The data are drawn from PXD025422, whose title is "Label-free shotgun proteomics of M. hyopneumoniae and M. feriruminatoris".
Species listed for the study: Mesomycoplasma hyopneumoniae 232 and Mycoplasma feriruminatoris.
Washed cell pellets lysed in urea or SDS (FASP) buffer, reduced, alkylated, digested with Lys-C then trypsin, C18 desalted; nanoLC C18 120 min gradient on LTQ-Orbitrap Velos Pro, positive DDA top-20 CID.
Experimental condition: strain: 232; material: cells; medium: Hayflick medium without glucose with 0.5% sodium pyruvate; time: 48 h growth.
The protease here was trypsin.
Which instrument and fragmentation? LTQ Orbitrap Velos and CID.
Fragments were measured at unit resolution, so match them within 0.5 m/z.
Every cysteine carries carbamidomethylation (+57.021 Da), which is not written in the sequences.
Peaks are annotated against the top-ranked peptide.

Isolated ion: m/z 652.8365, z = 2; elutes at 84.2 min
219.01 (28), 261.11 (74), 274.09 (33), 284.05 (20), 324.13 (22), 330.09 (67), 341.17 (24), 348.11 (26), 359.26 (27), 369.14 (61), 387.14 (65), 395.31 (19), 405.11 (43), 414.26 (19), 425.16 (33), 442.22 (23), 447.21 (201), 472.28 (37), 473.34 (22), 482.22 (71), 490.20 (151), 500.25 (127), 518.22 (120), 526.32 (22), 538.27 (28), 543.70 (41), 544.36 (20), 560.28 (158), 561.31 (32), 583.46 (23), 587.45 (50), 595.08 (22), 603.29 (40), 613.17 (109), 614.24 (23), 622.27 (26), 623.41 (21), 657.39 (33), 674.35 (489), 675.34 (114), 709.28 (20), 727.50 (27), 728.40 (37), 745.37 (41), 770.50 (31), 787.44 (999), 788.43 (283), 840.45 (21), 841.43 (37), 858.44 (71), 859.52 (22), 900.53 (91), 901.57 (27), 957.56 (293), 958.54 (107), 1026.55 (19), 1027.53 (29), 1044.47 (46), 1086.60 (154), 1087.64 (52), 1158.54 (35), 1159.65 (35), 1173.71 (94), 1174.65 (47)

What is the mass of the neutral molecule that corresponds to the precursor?
Computed: 1303.658 Da. Method: (m/z − 1.00728) × 2.

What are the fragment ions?
- y2, 261.11
- y3, 447.21
- y4, 560.28
- y5, 674.35
- y6, 787.44
- y7, 900.53
- y8, 957.56
- y9, 1086.60
- y10, 1173.71
- y10++, 587.45
- b2, 219.01
- b3, 348.11
- b4, 405.11
- b5, 518.22
- b7, 745.37
- b8, 858.44
- b9, 1044.47
- b10, 1158.54
- y5-NH3, 657.39
- y6-NH3, 770.50
- b3-H2O, 330.09
- b4-H2O, 387.14
- b5-H2O, 500.25
- b6-H2O, 613.17
- b7-NH3, 728.40
- b8-H2O, 840.45
- b8-NH3, 841.43
- b9-H2O, 1026.55
- b9-NH3, 1027.53
- a5, 490.20
- a6, 603.29
- y4 isotope, 561.31
- b6-H2O isotope, 614.24
- y5 isotope, 675.34
- y6 isotope, 788.43
- b8 isotope, 859.52
- y7 isotope, 901.57
- y8 isotope, 958.54
- y9 isotope, 1087.64
- y10 isotope, 1174.65

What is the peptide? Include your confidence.
MSEGIINLWNK
How sure: secure

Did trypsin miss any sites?
Count: 0.